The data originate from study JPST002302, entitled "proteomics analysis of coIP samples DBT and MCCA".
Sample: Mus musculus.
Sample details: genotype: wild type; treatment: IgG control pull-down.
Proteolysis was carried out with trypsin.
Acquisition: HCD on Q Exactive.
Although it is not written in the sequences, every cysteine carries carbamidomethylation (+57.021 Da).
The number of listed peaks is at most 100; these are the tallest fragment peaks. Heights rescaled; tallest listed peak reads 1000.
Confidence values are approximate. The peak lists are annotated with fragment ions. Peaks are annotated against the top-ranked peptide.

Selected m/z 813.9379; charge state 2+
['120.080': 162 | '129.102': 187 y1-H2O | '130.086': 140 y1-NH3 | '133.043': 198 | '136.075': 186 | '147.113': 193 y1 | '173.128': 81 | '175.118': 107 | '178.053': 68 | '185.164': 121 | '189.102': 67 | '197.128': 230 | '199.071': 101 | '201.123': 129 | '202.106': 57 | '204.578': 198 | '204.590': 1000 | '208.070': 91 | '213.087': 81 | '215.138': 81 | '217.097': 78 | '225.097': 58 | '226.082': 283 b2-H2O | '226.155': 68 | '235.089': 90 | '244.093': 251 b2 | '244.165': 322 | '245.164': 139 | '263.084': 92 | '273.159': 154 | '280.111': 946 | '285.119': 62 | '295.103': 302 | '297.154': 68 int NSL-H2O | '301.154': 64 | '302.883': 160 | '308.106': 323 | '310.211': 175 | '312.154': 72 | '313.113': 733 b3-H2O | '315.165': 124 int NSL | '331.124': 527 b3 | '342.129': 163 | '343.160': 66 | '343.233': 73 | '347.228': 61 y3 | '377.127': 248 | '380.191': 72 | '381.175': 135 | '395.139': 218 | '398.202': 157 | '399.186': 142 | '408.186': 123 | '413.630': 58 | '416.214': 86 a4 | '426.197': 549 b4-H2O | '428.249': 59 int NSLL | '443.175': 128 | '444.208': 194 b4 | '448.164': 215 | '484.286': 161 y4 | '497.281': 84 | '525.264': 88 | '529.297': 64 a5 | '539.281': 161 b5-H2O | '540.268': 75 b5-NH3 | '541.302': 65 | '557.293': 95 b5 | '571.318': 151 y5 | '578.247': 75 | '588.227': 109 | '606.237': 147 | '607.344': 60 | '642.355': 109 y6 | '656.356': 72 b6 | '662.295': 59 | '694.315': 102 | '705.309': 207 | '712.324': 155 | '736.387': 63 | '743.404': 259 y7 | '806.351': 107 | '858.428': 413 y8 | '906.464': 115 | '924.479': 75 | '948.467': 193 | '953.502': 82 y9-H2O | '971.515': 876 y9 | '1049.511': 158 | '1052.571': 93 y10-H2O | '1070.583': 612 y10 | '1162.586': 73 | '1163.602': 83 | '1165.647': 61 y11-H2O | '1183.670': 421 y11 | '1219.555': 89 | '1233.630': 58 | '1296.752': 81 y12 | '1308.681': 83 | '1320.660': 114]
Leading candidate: ENSLLVLDTASHSIK
Probability: 0.99
Molecular formula: C70H119N19O25; Error: -0.7 ppm; Matched intensity: 41%; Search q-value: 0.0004; From protein: E3 ubiquitin-protein ligase NHLRC1 (Nhlrc1, Q8BR37); Location: 377-391; Species: Mus musculus; Measured neutral mass: 1625.861 Da